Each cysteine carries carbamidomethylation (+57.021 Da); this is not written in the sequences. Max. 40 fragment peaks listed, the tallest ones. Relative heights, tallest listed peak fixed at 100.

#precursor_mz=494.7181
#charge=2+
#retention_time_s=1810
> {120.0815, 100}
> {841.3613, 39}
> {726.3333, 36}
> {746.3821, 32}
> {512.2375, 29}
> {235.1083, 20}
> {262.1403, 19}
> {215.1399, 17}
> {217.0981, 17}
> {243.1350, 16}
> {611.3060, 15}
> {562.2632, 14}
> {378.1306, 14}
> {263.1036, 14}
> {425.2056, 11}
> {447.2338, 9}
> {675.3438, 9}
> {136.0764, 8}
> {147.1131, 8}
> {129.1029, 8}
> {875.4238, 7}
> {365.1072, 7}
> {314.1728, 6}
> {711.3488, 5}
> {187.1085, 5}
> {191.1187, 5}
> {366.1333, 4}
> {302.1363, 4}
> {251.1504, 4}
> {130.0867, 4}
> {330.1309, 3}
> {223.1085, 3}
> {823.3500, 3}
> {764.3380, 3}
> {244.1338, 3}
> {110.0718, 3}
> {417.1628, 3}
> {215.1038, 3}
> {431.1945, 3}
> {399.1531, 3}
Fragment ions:
147.1131 y1
262.1403 y2
425.2056 y3
512.2375 y4
611.3060 y5
726.3333 y6
841.3613 y7
263.1036 b2
378.1306 b3
129.1029 y1-H2O
130.0867 y1-NH3
823.3500 y7-H2O
235.1083 a2
187.1085 VS internal
215.1038 DV internal
302.1363 DVS internal
330.1309 DDV internal
366.1333 SYD internal
417.1628 DDVS internal
120.0815 immonium F
136.0764 immonium Y
ID: FDDVSYDK
Probability correct: 0.99
Chemical formula: C44H61N9O17
Monoisotopic mass: 987.4185 Da
Intensity explained: 68%
Bond coverage: 7 of 7
Organism: Homo sapiens

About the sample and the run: Origin (species): Homo sapiens. MS/MS fragmentation: HCD.